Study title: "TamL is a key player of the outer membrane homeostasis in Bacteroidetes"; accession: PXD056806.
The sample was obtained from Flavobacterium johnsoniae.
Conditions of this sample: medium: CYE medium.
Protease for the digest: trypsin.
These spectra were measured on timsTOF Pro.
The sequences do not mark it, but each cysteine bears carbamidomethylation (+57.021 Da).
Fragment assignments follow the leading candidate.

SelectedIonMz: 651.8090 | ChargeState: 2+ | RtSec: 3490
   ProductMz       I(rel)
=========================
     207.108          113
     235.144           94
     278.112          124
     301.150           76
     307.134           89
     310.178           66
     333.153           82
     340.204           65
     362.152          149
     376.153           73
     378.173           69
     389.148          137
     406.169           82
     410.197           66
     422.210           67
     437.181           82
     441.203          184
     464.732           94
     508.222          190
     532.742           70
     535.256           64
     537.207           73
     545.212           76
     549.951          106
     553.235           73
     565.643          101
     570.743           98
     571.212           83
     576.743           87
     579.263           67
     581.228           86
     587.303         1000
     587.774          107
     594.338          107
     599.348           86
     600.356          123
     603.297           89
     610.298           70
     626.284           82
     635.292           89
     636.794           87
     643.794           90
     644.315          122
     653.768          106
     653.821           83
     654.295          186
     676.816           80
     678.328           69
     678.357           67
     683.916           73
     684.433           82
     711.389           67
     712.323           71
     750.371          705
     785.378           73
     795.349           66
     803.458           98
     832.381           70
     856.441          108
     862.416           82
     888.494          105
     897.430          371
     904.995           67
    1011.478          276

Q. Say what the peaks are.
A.
- y5, 587.30
- y6, 750.37
- y7, 897.43
- y8, 1011.48
- y9++, 587.77
- b4, 406.17
- b5, 553.24
- y9-NH3++, 579.26
- b4-NH3, 389.15
- b7-H2O, 795.35
- int. YPD, 376.15

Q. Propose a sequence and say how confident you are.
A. {"AGYNFYPDLDK": "highly likely, 90%"}

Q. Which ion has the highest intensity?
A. That's y5 at m/z 587.303, in other words the last 5 residues (PDLDK), charge 1+.